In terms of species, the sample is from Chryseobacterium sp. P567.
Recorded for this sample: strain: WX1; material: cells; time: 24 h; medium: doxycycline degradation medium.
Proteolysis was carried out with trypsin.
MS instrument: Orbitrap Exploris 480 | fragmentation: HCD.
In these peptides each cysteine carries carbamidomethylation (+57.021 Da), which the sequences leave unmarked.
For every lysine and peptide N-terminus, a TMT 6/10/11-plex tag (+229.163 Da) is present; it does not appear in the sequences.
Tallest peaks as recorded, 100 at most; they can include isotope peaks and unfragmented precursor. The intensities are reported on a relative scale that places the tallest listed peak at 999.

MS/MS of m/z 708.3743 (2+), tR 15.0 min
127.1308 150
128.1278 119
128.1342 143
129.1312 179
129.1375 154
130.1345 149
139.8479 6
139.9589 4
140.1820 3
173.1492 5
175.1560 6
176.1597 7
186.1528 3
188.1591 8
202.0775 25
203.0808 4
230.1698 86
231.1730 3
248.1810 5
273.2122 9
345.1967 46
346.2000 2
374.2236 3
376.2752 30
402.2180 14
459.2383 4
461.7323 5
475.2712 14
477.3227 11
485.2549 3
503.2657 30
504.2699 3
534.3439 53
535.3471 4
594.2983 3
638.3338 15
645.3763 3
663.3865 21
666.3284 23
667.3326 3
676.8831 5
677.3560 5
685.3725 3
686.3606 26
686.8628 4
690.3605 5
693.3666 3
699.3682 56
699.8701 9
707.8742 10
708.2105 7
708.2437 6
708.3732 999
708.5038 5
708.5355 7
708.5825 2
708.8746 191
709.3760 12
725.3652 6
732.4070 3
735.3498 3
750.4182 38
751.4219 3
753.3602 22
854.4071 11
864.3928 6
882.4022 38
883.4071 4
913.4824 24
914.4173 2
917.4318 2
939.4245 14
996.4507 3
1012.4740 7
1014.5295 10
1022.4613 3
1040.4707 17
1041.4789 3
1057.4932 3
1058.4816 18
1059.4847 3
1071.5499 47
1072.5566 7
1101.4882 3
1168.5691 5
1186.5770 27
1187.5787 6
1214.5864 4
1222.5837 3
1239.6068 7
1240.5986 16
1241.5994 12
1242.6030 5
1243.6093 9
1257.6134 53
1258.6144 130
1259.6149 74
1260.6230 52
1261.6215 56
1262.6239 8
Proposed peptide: DGTYSEGTK (99%)
Mods: only the fixed ones | Chemical formula: C55[13C]8H100N12[15N]2O22 | Precursor mass error: -0.4 ppm | Share of listed intensity explained: 74% | Backbone bonds with an ion: 8 of 8 | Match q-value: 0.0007 | Observed mass: 1414.734 Da | Order not shown by the fragments: none
Peak identities: 127.1308 tag reporter, 128.1278 tag reporter, 128.1342 tag reporter, 129.1312 tag reporter, 129.1375 tag reporter, 130.1345 tag reporter, 230.1698 cleaved tag, 231.1730 cleaved tag 13C, 345.1967 b1, 346.2000 b1 13C, 374.2236 a2, 376.2752 y1, 402.2180 b2, 475.2712 a3, 477.3227 y2, 485.2549 b3-H2O, 503.2657 b3, 504.2699 b3 13C, 534.3439 y3, 535.3471 y3 13C, 638.3338 a4, 645.3763 y4-H2O, 663.3865 y4, 666.3284 b4, 667.3326 b4 13C, 699.3682 prec-H2O 2+, 699.8701 prec-H2O 2+ 13C, 708.3732 prec 2+, 725.3652 a5, 732.4070 y5-H2O, 735.3498 b5-H2O, 750.4182 y5, 751.4219 y5 13C, 753.3602 b5, 854.4071 a6, 864.3928 b6-H2O, 882.4022 b6, 883.4071 b6 13C, 913.4824 y6, 939.4245 b7, 1012.4740 a8, 1014.5295 y7, 1022.4613 b8-H2O, 1040.4707 b8, 1041.4789 b8 13C, 1071.5499 y8, 1072.5566 y8 13C